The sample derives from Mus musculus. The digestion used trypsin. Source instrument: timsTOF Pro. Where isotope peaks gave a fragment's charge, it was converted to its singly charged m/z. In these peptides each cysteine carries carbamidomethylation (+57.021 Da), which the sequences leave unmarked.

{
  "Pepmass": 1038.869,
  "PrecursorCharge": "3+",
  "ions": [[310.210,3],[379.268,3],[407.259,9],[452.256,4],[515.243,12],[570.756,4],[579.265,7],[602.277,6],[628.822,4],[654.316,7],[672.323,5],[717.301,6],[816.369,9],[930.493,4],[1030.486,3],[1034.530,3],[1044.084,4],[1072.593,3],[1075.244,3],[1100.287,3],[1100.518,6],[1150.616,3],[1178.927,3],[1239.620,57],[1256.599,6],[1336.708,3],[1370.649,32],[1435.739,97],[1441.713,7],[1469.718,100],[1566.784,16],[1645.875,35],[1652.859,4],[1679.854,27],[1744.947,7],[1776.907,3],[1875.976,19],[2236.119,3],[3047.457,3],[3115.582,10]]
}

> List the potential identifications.
YAHMVDVGQVGVNVPIPVPLPMFSFTGSR
P(correct): 99%

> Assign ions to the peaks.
[(310.210, "internal VPI"), (515.243, "y9^2"), (570.756, "b11-NH3^2"), (602.277, "b5"), (654.316, "y6"), (717.301, "b6"), (816.369, "b7"), (1100.518, "b10"), (1239.620, "y11"), (1256.599, "b12"), (1370.649, "b13"), (1435.739, "y13"), (1469.718, "b14"), (1566.784, "b15"), (1645.875, "y15"), (1679.854, "b16"), (1744.947, "y16"), (1776.907, "b17"), (1875.976, "b18")]

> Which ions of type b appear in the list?
b5, b6, b7, b10, b12, b13, b14, b15, b16, b17 and b18.